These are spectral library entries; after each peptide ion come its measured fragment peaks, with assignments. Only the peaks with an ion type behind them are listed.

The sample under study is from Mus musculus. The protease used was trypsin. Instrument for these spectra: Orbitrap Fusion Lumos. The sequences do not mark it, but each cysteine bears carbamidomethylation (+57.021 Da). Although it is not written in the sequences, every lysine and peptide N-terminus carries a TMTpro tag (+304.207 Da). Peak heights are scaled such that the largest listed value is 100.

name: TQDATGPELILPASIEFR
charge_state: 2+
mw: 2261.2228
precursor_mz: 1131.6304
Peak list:
[649.350, 100] b3
[819.439, 81] y7
[322.189, 56] y2
[175.120, 44] y1
[720.387, 40] b4
[406.264, 37] b1
[932.526, 31] y8
[878.459, 30] b6
[305.216, 30] tag ion
[1104.555, 25] b8
[1441.823, 23] y13
[1158.694, 22] y10
[802.416, 19] y7-NH3
[1384.797, 18] y12
[256.130, 18] internal-TGP
[1217.646, 18] b9
[534.324, 17] b2
[498.257, 17] internal-PASIE
[1046.611, 14] y9 iso1
[651.347, 14] y5
[1045.608, 14] y9
[378.269, 12] a1
[1331.720, 11] b10 iso1
[227.103, 11] internal-PE
[284.126, 11] internal-GPE
[1330.715, 10] b10
[340.188, 10] internal-PEL
[369.216, 10] internal-LPAS
[305.163, 9] y2-NH3
[158.093, 9] y1-NH3
[1542.852, 9] y14
[238.120, 8] internal-TGP-H2O
[451.233, 8] y3
[120.081, 7] Imm-F
[860.440, 6] b6-H2O
[1190.652, 6] a9 iso1
[506.329, 6] a2
[916.502, 5] y8-NH3 iso1
[1076.562, 5] a8
[112.087, 5] Imm-R-NH3
[397.209, 5] internal-GPEL
[915.503, 5] y8-NH3
[169.098, 4] internal-PA
[564.317, 4] y4
[1189.650, 4] a9
END
Conf.: fairly high

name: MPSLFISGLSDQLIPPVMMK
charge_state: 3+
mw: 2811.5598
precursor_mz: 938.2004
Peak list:
[120.081, 100] Imm-F
[880.491, 77] b5
[1006.586, 76] y6
[451.323, 69] y1
[733.433, 64] b4
[503.794, 49] y6++
[713.405, 43] y3
[436.257, 41] b1
[305.216, 30] tag ion
[993.579, 29] b6
[909.532, 25] y5
[1137.627, 22] b8
[582.363, 20] y2
[455.276, 19] y5++
END
Conf.: high

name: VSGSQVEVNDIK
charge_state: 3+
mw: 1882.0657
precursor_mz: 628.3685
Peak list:
[763.430, 100] b5
[451.323, 80] y1
[404.285, 32] b1
[635.371, 29] b4
[564.405, 28] y2
[548.338, 26] b3
[617.357, 26] b4-H2O
[991.539, 19] b7
[862.499, 19] b6
[793.476, 17] y4
[101.071, 16] Imm-Q
[679.435, 15] y3
[745.424, 15] b5-H2O
[305.215, 14] tag ion
[102.056, 12] Imm-E
[201.125, 11] internal-VE-CO
[230.079, 11] internal-ND
[491.316, 11] b2
[661.420, 9] y3-H2O
[229.119, 9] internal-VE
[776.451, 8] y4-NH3
[607.374, 7] a4
[892.541, 6] y5
[329.147, 6] internal-VND
[376.289, 5] a1
[834.501, 4] a6
[214.083, 4] internal-SGS-H2O
[530.330, 3] b3-H2O
[211.109, 3] internal-VE-H2O
[232.091, 3] internal-SGS
END
Conf.: fairly high

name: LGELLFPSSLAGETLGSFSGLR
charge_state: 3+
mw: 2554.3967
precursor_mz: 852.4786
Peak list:
[830.533, 100] b5
[717.451, 88] b4
[120.081, 61] Imm-F
[977.603, 58] b6
[1123.577, 43] y11
[723.381, 40] y7
[604.367, 40] b3
[1194.616, 28] y12
[254.115, 26] internal-PSS-H2O
[937.515, 23] y9
[305.216, 20] tag ion
[689.362, 19] y14-NH3++
[418.300, 18] b1
[836.473, 14] y8
[175.120, 14] y1
[167.083, 11] internal-PS-H2O
[185.093, 10] internal-PS
[1578.836, 10] y16
[1066.562, 9] y10
[949.610, 9] a6
[666.358, 9] y6
[272.126, 7] internal-PSS
[1307.711, 6] y13
[1105.551, 6] y11-H2O
[390.307, 6] a1
[1481.771, 5] y15
[432.260, 5] y4
[576.373, 5] a3
[475.323, 5] b2
[415.228, 4] y4-NH3
[345.227, 4] y3
[157.098, 4] internal-PS-CO
[705.363, 4] y7-H2O
END
Conf.: high